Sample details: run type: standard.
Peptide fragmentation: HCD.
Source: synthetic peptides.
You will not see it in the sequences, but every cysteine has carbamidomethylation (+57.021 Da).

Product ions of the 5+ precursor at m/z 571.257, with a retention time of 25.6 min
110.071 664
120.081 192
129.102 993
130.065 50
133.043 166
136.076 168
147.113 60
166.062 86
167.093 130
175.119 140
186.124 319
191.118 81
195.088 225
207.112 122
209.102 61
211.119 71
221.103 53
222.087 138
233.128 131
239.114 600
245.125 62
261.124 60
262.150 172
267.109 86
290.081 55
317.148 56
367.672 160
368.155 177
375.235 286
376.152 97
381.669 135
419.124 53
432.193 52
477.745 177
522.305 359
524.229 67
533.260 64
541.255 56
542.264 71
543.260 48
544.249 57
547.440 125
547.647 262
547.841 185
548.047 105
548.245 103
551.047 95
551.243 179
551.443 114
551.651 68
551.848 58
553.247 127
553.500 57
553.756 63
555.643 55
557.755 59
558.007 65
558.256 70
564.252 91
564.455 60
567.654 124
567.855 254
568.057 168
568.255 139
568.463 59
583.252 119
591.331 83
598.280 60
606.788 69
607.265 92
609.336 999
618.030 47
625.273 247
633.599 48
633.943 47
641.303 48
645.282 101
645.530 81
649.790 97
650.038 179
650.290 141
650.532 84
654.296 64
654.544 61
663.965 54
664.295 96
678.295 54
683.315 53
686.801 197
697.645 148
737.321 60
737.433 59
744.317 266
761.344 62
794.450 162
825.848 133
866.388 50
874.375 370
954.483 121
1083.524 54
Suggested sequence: THEWAHTGGKPYDCEECGKSFISR [almost certain]
PTMs: only the fixed ones
Measured neutral mass: 2851.249 Da
Order not fixed by the main ion series: W4-A5, G8-K10
Fragment annotation:
m/z 175.119: y1
m/z 262.150: y2
m/z 375.235: y3
m/z 522.305: y4
m/z 609.336: y5
m/z 737.433: y6
m/z 794.450: y7
m/z 954.483: y8
m/z 477.745: y8++
m/z 1083.524: y9
m/z 542.264: y9++
m/z 606.788: y10++
m/z 686.801: y11++
m/z 744.317: y12++
m/z 825.848: y13++
m/z 874.375: y14++
m/z 583.252: y14+++
m/z 663.965: y17+++
m/z 697.645: y18+++
m/z 551.047: y23^5
m/z 239.114: b2
m/z 368.155: b3
m/z 625.273: b5
m/z 381.669: b6++
m/z 432.193: b7++
m/z 683.315: b12++
m/z 633.599: b16+++
m/z 245.125: y2-NH3
m/z 591.331: y5-H2O
m/z 533.260: y9-H2O++
m/z 598.280: y10-NH3++
m/z 678.295: y11-NH3++
m/z 221.103: b2-H2O
m/z 607.265: b5-H2O
m/z 211.119: a2
m/z 567.654: p-H2O^5
m/z 567.855: p-NH3^5
m/z 186.124: internal GK
m/z 209.102: internal AH
m/z 233.128: internal PY-CO
m/z 261.124: internal PY
m/z 267.109: internal HE
m/z 290.081: internal CE
m/z 376.152: internal PYD
m/z 419.124: internal CEE
m/z 524.229: internal HEWA
m/z 110.071: imm. H
m/z 120.081: imm. F
m/z 133.043: imm. C(cam)
m/z 136.076: imm. Y
m/z 551.243: y23^5 M+1
m/z 551.443: y23^5 M+2
m/z 568.057: p-NH3^5 M+1
m/z 568.255: p-NH3^5 M+2
m/z 664.295: y17+++ M+1